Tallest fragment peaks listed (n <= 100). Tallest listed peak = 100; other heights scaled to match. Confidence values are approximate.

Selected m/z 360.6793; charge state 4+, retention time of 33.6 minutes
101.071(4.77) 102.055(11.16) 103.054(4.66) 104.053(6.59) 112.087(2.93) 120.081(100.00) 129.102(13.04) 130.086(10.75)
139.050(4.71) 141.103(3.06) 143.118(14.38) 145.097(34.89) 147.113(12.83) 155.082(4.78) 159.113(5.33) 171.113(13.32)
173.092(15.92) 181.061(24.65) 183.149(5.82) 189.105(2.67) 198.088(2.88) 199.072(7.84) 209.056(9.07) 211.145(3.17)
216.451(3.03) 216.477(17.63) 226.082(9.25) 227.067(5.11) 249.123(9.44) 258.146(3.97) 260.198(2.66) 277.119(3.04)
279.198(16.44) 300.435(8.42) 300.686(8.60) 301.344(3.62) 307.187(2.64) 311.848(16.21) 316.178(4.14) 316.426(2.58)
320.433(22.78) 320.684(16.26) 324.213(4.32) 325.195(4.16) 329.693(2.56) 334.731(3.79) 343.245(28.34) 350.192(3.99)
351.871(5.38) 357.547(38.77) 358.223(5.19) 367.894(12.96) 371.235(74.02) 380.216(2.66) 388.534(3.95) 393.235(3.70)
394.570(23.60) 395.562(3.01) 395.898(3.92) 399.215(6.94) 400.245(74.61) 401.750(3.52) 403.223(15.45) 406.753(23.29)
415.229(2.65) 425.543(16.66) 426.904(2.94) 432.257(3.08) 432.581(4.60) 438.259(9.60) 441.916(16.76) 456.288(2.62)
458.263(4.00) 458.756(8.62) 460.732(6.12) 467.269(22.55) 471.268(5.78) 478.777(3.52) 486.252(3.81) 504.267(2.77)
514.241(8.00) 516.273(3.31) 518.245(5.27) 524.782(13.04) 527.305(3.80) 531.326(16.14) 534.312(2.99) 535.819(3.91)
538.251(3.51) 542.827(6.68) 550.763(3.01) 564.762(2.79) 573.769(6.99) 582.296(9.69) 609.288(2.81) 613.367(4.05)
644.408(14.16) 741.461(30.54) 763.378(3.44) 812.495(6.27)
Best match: FEDDMRTLREK [0.99]
Error: +0.4 ppm
Intensity explained: 26%
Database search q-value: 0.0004
Measured neutral mass: 1438.688 Da
Order not shown by the fragments: F1-E2, R6-L8, R9-E10
Explained peaks: 102.06 Imm-E, 104.05 Imm-M, 112.09 Imm-R-NH3, 120.08 Imm-F, 129.10 y1-H2O, 130.09 y1-NH3, 147.11 y1, 249.12 a2, 258.15 y2-H2O, 277.12 b2, 311.85 y7^3, 350.19 y8^3, 388.53 y9^3, 393.24 y6-NH3^2, 401.75 y6^2, 415.23 y3-NH3, 432.26 y3, 458.26 y7-H2O^2, 458.76 y7-NH3^2, 467.27 y7^2, 516.27 y8-NH3^2, 524.78 y8^2, 573.77 b9-H2O^2, 582.30 y9^2

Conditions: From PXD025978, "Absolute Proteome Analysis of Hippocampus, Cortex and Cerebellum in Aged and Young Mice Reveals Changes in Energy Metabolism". Sample: Mus musculus. The proteins were cleaved with trypsin. How were the spectra acquired? On Q Exactive HF, using HCD.